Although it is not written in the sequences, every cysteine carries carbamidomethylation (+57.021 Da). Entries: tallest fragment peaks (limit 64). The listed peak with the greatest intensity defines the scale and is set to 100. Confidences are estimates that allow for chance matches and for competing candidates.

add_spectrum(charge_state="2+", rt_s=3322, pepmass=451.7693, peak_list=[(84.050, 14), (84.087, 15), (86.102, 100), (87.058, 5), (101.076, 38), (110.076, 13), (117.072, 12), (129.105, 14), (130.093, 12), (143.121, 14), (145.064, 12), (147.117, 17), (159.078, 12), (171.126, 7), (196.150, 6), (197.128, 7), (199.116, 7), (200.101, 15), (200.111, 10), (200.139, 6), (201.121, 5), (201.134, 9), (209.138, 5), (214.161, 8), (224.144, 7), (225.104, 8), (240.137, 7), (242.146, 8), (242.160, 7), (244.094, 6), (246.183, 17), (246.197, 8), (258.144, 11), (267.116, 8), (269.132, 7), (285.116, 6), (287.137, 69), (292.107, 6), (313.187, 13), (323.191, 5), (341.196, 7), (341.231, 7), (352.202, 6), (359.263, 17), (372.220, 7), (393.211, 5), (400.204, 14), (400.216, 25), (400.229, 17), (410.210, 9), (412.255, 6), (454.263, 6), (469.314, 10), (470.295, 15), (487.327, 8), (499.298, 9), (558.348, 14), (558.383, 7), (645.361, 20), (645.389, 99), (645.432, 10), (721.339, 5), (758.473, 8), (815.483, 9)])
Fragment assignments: y2 +VK 246.183, y3 +L 359.263, y4 +Q 487.327, y5 +A 558.348, y6 +S 645.389, y7 +I 758.473, y8 +G 815.483, b3 +SGI 258.144, y4-H2O 469.314, y4-NH3 470.295, b3-H2O 240.137, internal-AQL 313.187, internal-ISAQ 400.216, internal-AQLV 412.255
Suggested sequence: SGISAQLVK
Probability: 0.99
Runners-up: none
Theoretical neutral mass: 901.5233 Da
Precursor mass error: +0.8 ppm
Bond coverage: 7 of 8
Protein: Elongation factor Ts (tsf, P55975)
Location: 2-10
Taxon: Helicobacter pylori
Neutral mass: 901.524 Da
Residues whose order the peaks leave open: V8-K9

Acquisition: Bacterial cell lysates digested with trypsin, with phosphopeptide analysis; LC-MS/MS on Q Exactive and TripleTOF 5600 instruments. Conditions of this sample: organism: Helicobacter pylori. Protein digestion was performed with trypsin.